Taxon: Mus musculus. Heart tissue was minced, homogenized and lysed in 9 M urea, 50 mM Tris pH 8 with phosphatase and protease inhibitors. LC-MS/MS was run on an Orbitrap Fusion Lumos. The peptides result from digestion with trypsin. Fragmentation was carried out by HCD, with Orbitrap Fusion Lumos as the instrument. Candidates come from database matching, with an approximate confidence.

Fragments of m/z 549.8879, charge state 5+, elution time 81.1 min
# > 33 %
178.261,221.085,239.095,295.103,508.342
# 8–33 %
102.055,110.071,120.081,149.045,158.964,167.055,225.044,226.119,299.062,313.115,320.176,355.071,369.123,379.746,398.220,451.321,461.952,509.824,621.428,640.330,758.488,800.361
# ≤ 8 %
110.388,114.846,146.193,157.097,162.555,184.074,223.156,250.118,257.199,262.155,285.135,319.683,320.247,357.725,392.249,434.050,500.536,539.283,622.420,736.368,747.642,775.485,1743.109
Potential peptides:
1. (+304.21)-SM(+15.99)TC(+57.02)PSTGLEEDVLFHIGK(+304.21) (prob. 99%)
Modified residues: a TMTpro tag on the N-terminus, oxidation on M2, carbamidomethylation on C4 and a TMTpro tag on K19
Molecular formula: C107[13C]14H195N25[15N]4O38S2
Share of listed intensity explained: 27%
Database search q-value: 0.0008
Order not shown by the fragments: P5-V13, L14-F15
Annotation:
| m/z | ion |
|---|---|
| 102.055 | imm E |
| 110.071 | imm H |
| 120.081 | imm F |
| 379.746 | y4^2 |
| 392.249 | b1 |
| 398.220 | LFH internal |
| 451.321 | y1 |
| 508.342 | y2 |
| 509.824 | y6^2 |
| 539.283 | b2 |
| 621.428 | y3 |
| 640.330 | b3 |
| 736.368 | b4-CH4SO |
| 758.488 | y4 |
| 800.361 | b4 |